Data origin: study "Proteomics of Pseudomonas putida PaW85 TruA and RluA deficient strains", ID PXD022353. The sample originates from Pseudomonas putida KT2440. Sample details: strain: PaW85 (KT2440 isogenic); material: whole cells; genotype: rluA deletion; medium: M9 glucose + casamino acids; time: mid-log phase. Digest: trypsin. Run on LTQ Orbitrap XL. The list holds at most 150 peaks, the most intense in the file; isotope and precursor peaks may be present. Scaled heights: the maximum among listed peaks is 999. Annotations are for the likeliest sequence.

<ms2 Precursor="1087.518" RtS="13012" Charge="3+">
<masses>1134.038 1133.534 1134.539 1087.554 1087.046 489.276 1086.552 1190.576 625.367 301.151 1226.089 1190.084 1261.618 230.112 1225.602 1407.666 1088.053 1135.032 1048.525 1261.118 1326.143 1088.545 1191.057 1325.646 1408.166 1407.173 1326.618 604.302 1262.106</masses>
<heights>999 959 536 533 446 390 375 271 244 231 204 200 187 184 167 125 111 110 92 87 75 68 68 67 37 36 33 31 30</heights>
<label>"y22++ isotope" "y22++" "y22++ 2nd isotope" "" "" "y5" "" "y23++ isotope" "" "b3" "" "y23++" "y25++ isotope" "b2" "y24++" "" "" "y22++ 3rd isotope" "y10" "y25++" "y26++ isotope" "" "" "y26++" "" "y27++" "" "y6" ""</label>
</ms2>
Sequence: TQAFYEAALPYGEMAAQALADHHVAN[+0.9840]GGISR
Est. probability: 0.90
Calculated mass: 3259.5357 Da
Bonds covered: 11 of 30
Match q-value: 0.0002
Measured neutral mass: 3259.532 Da
Residues the ladder does not order: T1-Q2, P10-D21, H22-A25, G27-R31